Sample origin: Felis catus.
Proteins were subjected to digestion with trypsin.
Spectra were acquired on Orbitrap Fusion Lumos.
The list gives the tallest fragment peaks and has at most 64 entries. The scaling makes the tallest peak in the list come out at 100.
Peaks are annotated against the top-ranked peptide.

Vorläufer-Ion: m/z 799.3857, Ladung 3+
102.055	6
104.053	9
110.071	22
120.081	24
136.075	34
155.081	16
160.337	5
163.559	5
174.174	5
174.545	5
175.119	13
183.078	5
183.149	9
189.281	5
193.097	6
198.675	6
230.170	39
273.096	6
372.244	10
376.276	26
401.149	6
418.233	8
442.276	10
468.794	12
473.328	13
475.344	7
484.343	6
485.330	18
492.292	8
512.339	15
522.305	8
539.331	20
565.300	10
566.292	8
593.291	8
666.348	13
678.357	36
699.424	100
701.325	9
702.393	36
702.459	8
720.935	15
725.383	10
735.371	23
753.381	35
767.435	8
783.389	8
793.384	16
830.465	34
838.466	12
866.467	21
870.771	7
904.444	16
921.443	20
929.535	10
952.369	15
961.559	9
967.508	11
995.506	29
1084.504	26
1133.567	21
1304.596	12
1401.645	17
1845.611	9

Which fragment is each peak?
102.055,immonium E
104.053,immonium M
120.081,immonium F
136.075,immonium Y
175.119,y1+
230.170,intact tag
418.233,b2+
492.292,y4+
565.300,b3+
666.348,b4+
678.357,y6+
701.325,y12++
725.383,a5+
735.371,b5-H2O+
753.381,b5+
793.384,y7+
838.466,a6+
866.467,b6+
921.443,y8+
967.508,a7+
995.506,b7+
1084.504,y9+
1304.596,y11+
1401.645,y12+

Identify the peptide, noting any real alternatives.
[+229.1629]-GMFTSIEPGYYQDGEFGIR, 99%